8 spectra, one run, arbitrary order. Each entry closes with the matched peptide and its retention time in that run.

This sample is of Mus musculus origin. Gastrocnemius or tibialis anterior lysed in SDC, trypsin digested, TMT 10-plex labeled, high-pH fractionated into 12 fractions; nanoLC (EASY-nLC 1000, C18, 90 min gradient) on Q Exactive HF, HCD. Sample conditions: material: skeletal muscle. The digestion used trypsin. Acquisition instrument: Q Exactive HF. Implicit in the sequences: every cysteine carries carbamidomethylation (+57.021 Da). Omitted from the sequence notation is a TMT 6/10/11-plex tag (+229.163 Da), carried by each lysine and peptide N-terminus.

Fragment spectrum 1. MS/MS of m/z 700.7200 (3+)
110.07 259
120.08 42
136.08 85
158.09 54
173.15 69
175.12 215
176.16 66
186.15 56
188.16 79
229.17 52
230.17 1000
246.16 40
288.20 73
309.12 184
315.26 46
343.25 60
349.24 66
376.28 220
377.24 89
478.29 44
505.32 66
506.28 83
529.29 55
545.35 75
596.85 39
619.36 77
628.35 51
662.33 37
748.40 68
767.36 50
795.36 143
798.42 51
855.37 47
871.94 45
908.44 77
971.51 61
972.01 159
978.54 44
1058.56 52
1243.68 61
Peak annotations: 120.08 [imm F]; 230.17 [whole tag]; 349.24 [a1]; 376.28 [y1]; 377.24 [b1]; 478.29 [a2]; 505.32 [y2]; 506.28 [b2]; 596.85 [y6++]; 619.36 [y3]; 748.40 [y4]; 767.36 [a4]; 795.36 [b4]; 798.42 [b9++]; 908.44 [b5]
Match: FECEISKENEK, probability 90%
Recorded at 41.6 min

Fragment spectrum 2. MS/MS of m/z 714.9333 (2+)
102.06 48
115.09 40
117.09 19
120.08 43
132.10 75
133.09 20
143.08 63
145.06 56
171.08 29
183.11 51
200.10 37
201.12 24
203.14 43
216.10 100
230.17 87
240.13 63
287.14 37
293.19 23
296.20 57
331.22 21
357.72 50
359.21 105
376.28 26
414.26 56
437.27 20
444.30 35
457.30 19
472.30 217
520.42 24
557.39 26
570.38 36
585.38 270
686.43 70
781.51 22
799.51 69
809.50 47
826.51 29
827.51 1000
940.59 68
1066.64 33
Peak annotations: 102.06 [imm E]; 115.09 [int. AA-CO]; 132.10 [y1]; 143.08 [int. AA]; 145.06 [int. SG]; 183.11 [int. IS-H2O]; 200.10 [int. GAA]; 201.12 [int. IS]; 203.14 [y2]; 216.10 [int. SGA]; 230.17 [whole tag]; 287.14 [int. SGAA]; 331.22 [a1]; 359.21 [b1]; 444.30 [a2]; 472.30 [b2]; 557.39 [a3]; 585.38 [b3]; 799.51 [a5]; 809.50 [b5-H2O]; 827.51 [b5]; 940.59 [b6]; 1066.64 [b8-H2O]
Match: ELIEIISGAAAL, probability 99%
Recorded at 97.6 min

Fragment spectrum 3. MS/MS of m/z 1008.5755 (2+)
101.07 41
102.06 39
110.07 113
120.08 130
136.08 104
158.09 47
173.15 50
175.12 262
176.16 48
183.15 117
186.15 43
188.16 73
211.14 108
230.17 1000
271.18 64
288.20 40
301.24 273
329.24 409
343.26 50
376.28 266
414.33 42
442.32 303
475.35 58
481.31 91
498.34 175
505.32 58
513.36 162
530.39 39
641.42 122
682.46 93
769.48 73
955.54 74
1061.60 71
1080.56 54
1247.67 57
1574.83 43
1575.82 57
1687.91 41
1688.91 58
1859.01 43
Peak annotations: 101.07 [imm Q]; 102.06 [imm E]; 136.08 [imm Y]; 158.09 [y1-NH3]; 175.12 [y1]; 183.15 [int. IP-CO]; 211.14 [int. IP]; 230.17 [whole tag]; 271.18 [y2-NH3]; 288.20 [y2]; 301.24 [a1]; 329.24 [b1]; 414.33 [a2]; 442.32 [b2]; 481.31 [y4-NH3]; 498.34 [y4]; 513.36 [b3]; 641.42 [b4]; 682.46 [y6]; 769.48 [b5]; 955.54 [b7]; 1061.60 [y9]; 1247.67 [y11]; 1574.83 [y14]; 1575.82 [y14 isotope]; 1687.91 [y15]; 1688.91 [y15 isotope]
Match: VLAQQGEYSEAIPILR, probability 99%
Recorded at 74.2 min

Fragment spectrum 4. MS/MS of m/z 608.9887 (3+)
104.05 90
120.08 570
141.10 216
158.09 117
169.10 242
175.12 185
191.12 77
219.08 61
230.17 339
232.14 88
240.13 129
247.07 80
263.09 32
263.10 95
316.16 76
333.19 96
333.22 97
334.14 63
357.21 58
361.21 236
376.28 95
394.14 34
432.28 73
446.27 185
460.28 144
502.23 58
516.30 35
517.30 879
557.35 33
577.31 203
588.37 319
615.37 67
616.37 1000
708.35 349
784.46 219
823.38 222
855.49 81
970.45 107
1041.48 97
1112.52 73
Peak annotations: 104.05 [imm M]; 120.08 [imm F]; 141.10 [int. PA-CO]; 158.09 [y1-NH3]; 169.10 [int. PA]; 175.12 [y1]; 219.08 [int. DM-CO]; 230.17 [whole tag]; 232.14 [y2]; 240.13 [int. PAA]; 247.07 [int. DM]; 263.09 [int. MM]; 263.10 [int. FD]; 316.16 [y3-NH3]; 333.19 [y3]; 333.22 [a1]; 334.14 [int. AFD]; 361.21 [b1]; 394.14 [int. FDM]; 432.28 [a2]; 446.27 [y4]; 460.28 [b2]; 502.23 [int. PAAFD]; 517.30 [b3]; 577.31 [y5]; 588.37 [a4]; 616.37 [b4]; 708.35 [y6]; 784.46 [b6]; 823.38 [y7]; 855.49 [b7]; 970.45 [y8]; 1041.48 [y9]; 1112.52 [y10]
Match: MVGVPAAFDMMLTGR, probability 99%
Recorded at 91.9 min

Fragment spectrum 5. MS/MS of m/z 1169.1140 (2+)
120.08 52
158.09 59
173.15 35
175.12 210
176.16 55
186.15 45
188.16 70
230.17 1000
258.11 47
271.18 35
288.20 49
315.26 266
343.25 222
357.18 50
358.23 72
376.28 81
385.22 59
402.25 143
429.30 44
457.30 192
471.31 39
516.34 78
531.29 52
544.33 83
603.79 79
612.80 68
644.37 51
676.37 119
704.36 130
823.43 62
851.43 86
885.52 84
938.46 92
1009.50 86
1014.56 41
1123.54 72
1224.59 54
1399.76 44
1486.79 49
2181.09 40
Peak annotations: 120.08 [imm F]; 158.09 [y1-NH3]; 175.12 [y1]; 230.17 [whole tag]; 258.11 [int. EQ]; 271.18 [y2-NH3]; 288.20 [y2]; 315.26 [a1]; 343.25 [b1]; 357.18 [int. VEQ]; 385.22 [y3-NH3]; 402.25 [y3]; 429.30 [a2]; 457.30 [b2]; 516.34 [a3]; 531.29 [y4]; 544.33 [b3]; 644.37 [y5]; 676.37 [a4]; 704.36 [b4]; 823.43 [a5]; 851.43 [b5]; 885.52 [y7]; 938.46 [b6]; 1009.50 [b7]; 1014.56 [y8]; 1123.54 [b8]; 1224.59 [b9]; 1399.76 [y12]; 1486.79 [y13]
Match: INSCFSANTVEQIIENLR, probability 99%
Recorded at 93.3 min

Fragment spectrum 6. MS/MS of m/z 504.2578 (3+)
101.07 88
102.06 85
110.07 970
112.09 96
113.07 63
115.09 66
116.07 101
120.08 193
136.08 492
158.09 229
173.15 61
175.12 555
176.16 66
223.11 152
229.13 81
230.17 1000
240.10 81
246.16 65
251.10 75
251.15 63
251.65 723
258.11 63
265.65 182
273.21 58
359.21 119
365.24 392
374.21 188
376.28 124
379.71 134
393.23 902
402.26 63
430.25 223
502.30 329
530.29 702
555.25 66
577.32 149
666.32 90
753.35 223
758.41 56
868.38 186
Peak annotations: 101.07 [imm Q]; 102.06 [imm E]; 110.07 [imm H]; 112.09 [imm R-NH3]; 136.08 [imm Y]; 158.09 [y1-NH3]; 175.12 [y1]; 223.11 [int. SY-CO]; 229.13 [y2-NH3]; 230.17 [whole tag]; 240.10 [int. EQ-H2O]; 246.16 [y2]; 251.10 [int. SY]; 251.15 [int. HL]; 258.11 [int. EQ]; 265.65 [b2++]; 365.24 [a1]; 374.21 [y3]; 379.71 [b4++]; 393.23 [b1]; 502.30 [a2]; 530.29 [b2]; 666.32 [y5]; 753.35 [y6]; 758.41 [b4]; 868.38 [y7]
Match: YHLDSYEQAR, probability 99%
Recorded at 27.5 min

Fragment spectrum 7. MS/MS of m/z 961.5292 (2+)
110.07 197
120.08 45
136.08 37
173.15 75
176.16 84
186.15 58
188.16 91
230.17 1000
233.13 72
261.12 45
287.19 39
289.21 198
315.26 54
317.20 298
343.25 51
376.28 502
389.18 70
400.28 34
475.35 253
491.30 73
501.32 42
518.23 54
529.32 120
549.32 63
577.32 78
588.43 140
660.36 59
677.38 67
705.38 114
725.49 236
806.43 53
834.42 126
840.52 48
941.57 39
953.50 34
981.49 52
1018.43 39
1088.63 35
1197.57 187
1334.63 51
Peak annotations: 110.07 [imm H]; 120.08 [imm F]; 136.08 [imm Y]; 230.17 [whole tag]; 233.13 [int. PY-CO]; 261.12 [int. PY]; 289.21 [a1]; 317.20 [b1]; 376.28 [y1]; 389.18 [int. PYQ]; 475.35 [y2]; 518.23 [int. PYQE]; 549.32 [a3]; 577.32 [b3]; 588.43 [y3]; 677.38 [a4]; 705.38 [b4]; 725.49 [y4]; 806.43 [a5]; 834.42 [b5]; 840.52 [y5]; 941.57 [y6]; 953.50 [a6]; 981.49 [b6]; 1088.63 [y7]; 1197.57 [b8]; 1334.63 [b9]
Match: SPYQEFTDHLVK, probability 99%
Recorded at 57.4 min

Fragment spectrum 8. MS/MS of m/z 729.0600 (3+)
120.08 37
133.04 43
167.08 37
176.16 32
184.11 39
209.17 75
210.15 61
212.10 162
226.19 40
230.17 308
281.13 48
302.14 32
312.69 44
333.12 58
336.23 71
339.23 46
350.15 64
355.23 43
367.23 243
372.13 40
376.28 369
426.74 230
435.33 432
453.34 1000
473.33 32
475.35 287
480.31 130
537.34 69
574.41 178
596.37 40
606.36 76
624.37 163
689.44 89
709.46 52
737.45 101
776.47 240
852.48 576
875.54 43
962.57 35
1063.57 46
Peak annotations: 133.04 [imm C(cam)]; 184.11 [int. PN-CO]; 212.10 [int. PN]; 230.17 [whole tag]; 302.14 [int. VSD]; 312.69 [b4++]; 339.23 [a1]; 367.23 [b1]; 372.13 [int. PNC]; 376.28 [y1]; 426.74 [b6++]; 475.35 [y2]; 480.31 [b2]; 537.34 [b3]; 574.41 [y3]; 596.37 [a4]; 606.36 [b4-H2O]; 624.37 [b4]; 689.44 [y4]; 709.46 [a5]; 737.45 [b5]; 776.47 [y5]; 852.48 [b6]; 875.54 [y6]; 962.57 [y7]; 1063.57 [b8]
Match: HIGSIDPNCSVSDVVK, probability 90%
Recorded at 49.9 min